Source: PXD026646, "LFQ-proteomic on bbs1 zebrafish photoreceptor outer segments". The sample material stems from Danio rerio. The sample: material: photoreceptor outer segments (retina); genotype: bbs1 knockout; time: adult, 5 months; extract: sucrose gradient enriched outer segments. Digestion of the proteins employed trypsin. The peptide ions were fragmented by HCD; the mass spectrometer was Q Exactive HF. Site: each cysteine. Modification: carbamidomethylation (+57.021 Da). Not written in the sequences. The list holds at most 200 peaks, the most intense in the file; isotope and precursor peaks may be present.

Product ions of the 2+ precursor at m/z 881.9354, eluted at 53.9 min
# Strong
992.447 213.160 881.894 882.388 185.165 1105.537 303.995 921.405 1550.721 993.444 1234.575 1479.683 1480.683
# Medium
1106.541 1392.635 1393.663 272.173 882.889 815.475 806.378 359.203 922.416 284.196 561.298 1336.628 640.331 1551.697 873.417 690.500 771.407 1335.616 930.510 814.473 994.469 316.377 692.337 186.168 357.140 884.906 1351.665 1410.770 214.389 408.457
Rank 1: VIASGTELADNMTTSPR (0.99)
Modifications: none; Theoretical neutral mass: 1761.8567 Da; Precursor mass error: -0.3 ppm; Share of listed intensity explained: 65%; Cleavages seen: 13 of 16; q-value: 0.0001; Organism: Danio rerio; Neutral mass: 1761.856 Da
Peaks accounted for: 992.447 = y9 | 213.160 = b2 | 185.165 = a2 | 1105.537 = y10 | 921.405 = y8 | 1550.721 = y15 | 993.444 = y9 iso1 | 1234.575 = y11 | 1479.683 = y14 | 1480.683 = y14 iso1 | 1106.541 = y10 iso1 | 1392.635 = y13 | 272.173 = y2 | 806.378 = y7 | 359.203 = y3 | 922.416 = y8 iso1 | 284.196 = b3 | 561.298 = y5 | 1336.628 = y12 iso1 | 640.331 = b7-H2O | 873.417 = prec-NH3++ | 1335.616 = y12 | 692.337 = y6 | 186.168 = a2 iso1